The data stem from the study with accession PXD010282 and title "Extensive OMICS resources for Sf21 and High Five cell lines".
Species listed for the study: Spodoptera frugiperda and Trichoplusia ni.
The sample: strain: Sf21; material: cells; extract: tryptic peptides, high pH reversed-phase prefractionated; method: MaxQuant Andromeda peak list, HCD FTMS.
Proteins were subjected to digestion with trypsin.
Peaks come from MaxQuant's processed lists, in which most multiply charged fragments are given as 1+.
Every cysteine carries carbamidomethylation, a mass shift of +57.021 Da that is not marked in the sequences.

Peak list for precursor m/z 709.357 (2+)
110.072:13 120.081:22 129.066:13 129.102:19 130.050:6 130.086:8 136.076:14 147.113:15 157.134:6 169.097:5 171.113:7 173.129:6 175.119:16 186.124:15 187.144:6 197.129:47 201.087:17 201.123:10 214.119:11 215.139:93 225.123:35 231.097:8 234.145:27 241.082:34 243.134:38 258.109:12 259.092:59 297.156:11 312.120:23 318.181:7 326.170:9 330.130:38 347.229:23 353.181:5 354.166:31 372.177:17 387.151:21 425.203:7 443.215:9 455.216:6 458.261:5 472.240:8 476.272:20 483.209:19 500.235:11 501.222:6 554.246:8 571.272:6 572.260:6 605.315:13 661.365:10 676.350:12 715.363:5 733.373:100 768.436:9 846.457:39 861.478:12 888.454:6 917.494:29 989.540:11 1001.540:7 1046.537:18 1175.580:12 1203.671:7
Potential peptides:
* ELEEAIGAEELSK (prob. 99%)
Modifications: none | Intensity explained: 74% | Cleavages seen: 11 of 12 | Protein match: Xylulose kinase (LOC118269899, A0A9R0EBJ3) | Residues: 147-159 | Species: Spodoptera frugiperda | Stretches of unproven order: E1-L2
Assigned peaks:
ion	m/z
y(7)+	733.37
a(2)+	215.14
internal EE	259.09
y(8)+	846.46
b(2)+	243.13
internal EEA	330.13
b(2)-H2O+	225.12
internal EE-H2O	241.08
b(3)-H2O+	354.17
y(9)+	917.49
y(2)+	234.15
internal EEA-H2O	312.12
y(3)+	347.23
internal GAEE	387.15
y(4)+	476.27
y(1)-H2O+	129.10
b(4)-H2O+	483.21
y(10)+	1046.54
internal EA	201.09
b(3)+	372.18
y(1)+	147.11
y(5)+	605.32
internal GA	129.07
y(6)+	676.35
y(11)+	1175.58
internal GAE	258.11
internal LS	201.12
internal LEEA	443.22
y(1)-NH3+	130.09
internal EE-CO	231.10
b(5)-H2O+	554.25
internal IG	171.11
b(4)+	501.22
b(5)+	572.26
internal LS-CO	173.13
y(4)-H2O+	458.26
y(7)-H2O+	715.36